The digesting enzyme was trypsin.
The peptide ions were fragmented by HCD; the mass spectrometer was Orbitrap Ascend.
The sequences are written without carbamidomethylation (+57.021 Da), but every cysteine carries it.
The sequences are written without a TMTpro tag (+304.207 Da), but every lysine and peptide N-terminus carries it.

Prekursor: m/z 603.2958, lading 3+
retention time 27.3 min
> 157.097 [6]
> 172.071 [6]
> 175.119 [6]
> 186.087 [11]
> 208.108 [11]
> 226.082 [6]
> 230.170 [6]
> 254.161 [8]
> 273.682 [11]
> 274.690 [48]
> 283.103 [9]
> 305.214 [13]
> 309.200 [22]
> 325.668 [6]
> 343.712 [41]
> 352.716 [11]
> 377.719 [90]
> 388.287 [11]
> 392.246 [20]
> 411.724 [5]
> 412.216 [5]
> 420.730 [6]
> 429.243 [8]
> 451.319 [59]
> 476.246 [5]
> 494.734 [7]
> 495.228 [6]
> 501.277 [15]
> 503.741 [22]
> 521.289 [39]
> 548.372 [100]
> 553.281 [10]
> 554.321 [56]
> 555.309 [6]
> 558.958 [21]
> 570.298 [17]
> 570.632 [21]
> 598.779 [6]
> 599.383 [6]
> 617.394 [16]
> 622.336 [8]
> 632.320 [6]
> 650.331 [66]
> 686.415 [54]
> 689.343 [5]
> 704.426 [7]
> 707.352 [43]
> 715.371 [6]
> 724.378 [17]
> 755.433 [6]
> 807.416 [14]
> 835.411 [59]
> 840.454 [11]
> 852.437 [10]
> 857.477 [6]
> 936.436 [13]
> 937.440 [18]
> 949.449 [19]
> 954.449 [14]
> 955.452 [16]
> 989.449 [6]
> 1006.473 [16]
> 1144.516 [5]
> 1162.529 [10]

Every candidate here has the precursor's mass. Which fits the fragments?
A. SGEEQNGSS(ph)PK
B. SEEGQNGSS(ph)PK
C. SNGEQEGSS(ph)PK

B fits best.

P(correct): 99%
Marked peaks: 172.071 int NG, 186.087 int GQ, 274.690 y2++, 305.214 whole tag, 309.200 y3-H3PO4++, 352.716 y4-H3PO4++, 392.246 b1, 451.319 y1, 521.289 b2, 548.372 y2, 570.632 p-H3PO4+++, 617.394 y3-H3PO4, 622.336 a3, 632.320 b3-H2O, 650.331 b3, 689.343 b4-H2O, 704.426 y4-H3PO4, 707.352 b4, 715.371 y3, 807.416 a5, 835.411 b5, 949.449 b6, 955.452 y6-H2O, 989.449 b7-NH3, 1006.473 b7, 1162.529 b9-H3PO4